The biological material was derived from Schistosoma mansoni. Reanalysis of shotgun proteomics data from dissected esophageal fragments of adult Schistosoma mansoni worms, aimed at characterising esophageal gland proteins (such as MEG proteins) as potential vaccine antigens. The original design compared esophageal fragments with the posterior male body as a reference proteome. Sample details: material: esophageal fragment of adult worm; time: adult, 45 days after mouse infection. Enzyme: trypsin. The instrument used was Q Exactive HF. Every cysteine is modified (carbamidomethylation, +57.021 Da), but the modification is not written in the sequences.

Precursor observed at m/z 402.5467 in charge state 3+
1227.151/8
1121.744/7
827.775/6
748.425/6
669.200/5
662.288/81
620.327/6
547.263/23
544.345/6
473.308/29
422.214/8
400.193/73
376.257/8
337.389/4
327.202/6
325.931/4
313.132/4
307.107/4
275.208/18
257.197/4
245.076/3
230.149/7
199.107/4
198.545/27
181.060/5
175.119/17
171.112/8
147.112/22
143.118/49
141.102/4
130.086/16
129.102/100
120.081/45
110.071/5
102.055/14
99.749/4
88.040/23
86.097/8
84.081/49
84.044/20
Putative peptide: RGADFDAPTKK (near certain)
Chemical formula: C52H84N16O17 | Explained intensity: 71% | Backbone bonds with an ion: 7 of 10 | Measured neutral mass: 1204.618 Da | Residues the ladder does not order: R1-D4
What each peak is:
- y1-H2O, 129.102
- b6, 662.288
- b4, 400.193
- immonium K-NH3, 84.081
- immonium F, 120.081
- y4, 473.308
- immonium D, 88.040
- b5, 547.263
- y1, 147.112
- y2, 275.208
- y1-NH3, 130.086
- y3, 376.257
- internal-PT-CO, 171.112
- internal-TK, 230.149
- y5, 544.345
- internal-PTK, 327.202
- internal-PT, 199.107
- y2-H2O, 257.197